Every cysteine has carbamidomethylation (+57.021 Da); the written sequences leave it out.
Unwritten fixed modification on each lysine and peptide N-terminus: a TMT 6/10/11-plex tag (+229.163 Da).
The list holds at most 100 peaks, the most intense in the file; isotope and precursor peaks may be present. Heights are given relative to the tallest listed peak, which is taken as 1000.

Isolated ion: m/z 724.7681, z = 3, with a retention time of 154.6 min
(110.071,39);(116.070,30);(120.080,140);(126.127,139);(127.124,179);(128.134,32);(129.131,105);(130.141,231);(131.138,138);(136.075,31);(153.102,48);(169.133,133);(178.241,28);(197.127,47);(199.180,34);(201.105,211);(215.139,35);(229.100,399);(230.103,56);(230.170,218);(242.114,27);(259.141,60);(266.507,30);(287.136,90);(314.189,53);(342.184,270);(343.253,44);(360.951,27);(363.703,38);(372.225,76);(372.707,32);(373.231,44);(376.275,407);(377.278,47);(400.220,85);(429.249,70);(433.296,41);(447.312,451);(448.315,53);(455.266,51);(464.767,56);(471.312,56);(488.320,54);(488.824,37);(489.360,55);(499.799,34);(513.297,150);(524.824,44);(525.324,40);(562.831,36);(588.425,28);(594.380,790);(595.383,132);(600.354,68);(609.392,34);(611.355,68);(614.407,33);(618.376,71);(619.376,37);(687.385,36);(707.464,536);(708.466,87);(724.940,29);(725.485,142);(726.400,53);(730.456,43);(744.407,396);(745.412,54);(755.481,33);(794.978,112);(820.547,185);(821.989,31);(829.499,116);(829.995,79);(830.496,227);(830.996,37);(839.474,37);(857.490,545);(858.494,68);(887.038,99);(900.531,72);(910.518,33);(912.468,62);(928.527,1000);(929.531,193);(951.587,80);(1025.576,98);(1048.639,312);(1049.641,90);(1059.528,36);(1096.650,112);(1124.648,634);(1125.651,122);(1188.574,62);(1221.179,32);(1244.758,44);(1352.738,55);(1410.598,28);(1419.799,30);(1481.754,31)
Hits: {"LQESGLAPVPMIIFAK": 0.99}
Elemental formula: C96[13C]8H172N20[15N]2O25S
Monoisotopic mass: 2171.2794 Da
Precursor mass error: +1.4 ppm
Matched intensity: 78%
Backbone bonds with an ion: 15 of 15
Protein: Uroporphyrinogen decarboxylase (UROD, A0ABI7ZV93)
Measured neutral mass: 2171.282 Da
What each peak is: b7+ at 928.527; y3+ at 594.380; b9+ at 1124.648; b6+ at 857.490; y4+ at 707.464; y2+ at 447.312; y1+ at 376.275; PM internal at 229.100; b5+ at 744.407; y7+ at 1048.639; PMI internal at 342.184; reporter ion at 130.141; tag ion at 230.170; PM-CO internal at 201.105; b7+ isotope at 929.531; y5+ at 820.547; reporter ion at 127.124; F immonium at 120.080; reporter ion at 126.127; reporter ion at 131.138; PV-CO internal at 169.133; y3+ isotope at 595.383; b9+ isotope at 1125.651; a6+ at 829.499; a9+ at 1096.650; reporter ion at 129.131; b8+ at 1025.576; y7+ isotope at 1049.641; y4+ isotope at 708.466; y6+ at 951.587; a7+ at 900.531; b3+ at 600.354; b6+ isotope at 858.494; b2+ at 471.312; PM internal isotope at 230.103; b11+ at 1352.738; b5+ isotope at 745.412; y2+ isotope at 448.315; b5-H2O+ at 726.400; PMII internal at 455.266; PV internal at 197.127; y1+ isotope at 377.278; y9+ at 1244.758; b1+ at 343.253; y7++ at 524.824; y7++ isotope at 525.324; b6-H2O+ at 839.474; b4+ at 687.385; b7-H2O+ at 910.518; reporter ion at 128.134

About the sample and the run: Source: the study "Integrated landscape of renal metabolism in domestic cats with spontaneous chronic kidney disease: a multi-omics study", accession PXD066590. Sample source (organism): Felis catus. The sample: material: kidney medulla. Digestion: trypsin. Analysis was carried out on Orbitrap Fusion Lumos.